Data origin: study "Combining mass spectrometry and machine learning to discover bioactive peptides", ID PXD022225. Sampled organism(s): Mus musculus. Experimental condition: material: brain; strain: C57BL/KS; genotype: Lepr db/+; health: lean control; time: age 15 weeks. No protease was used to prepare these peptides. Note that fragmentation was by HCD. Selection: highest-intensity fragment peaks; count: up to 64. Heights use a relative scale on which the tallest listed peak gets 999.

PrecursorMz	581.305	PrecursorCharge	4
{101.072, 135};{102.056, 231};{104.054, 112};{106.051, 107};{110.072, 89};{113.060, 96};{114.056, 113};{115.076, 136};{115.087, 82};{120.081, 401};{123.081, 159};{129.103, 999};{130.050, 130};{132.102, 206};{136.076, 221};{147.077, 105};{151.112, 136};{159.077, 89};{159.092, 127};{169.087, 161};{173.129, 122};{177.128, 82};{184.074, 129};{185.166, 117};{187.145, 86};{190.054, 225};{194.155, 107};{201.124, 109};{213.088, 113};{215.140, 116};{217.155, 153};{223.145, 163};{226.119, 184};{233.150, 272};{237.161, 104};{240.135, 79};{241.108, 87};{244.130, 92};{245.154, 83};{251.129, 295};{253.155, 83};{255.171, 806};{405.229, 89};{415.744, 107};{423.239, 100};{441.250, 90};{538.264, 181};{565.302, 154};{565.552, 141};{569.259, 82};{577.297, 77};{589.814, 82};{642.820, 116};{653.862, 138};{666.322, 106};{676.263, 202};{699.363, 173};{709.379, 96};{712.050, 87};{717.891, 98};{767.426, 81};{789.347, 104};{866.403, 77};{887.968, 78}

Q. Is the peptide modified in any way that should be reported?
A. Yes, the peptide has acetylation on the N-terminus and oxidation on M1.

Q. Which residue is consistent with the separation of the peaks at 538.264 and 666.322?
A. It works out to 128.058, which fits glutamine (Q) (residue mass 128.059).

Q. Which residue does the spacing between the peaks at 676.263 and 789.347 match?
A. The spacing comes out at 113.084. That corresponds to leucine or isoleucine (L/I), residue mass 113.084.

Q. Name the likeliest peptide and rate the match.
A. [Acetyl]-M[Oxidation]DKNELVQKAKLAEQAERY
Estimated probability: 0.99

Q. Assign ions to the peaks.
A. 101.07 [immonium Q]; 102.06 [immonium E]; 104.05 [immonium M]; 136.08 [immonium Y]; 190.05 [b1]; 538.26 [y4]; 565.30 [precursor-CH4SO++++]; 565.55 [precursor-CH4SO++++ M+1]; 589.81 [y10++]; 653.86 [y11++]; 666.32 [y5]; 676.26 [b5]; 709.38 [y12-NH3++]; 717.89 [y12++]; 767.43 [y13++]; 789.35 [b6]; 866.40 [y7]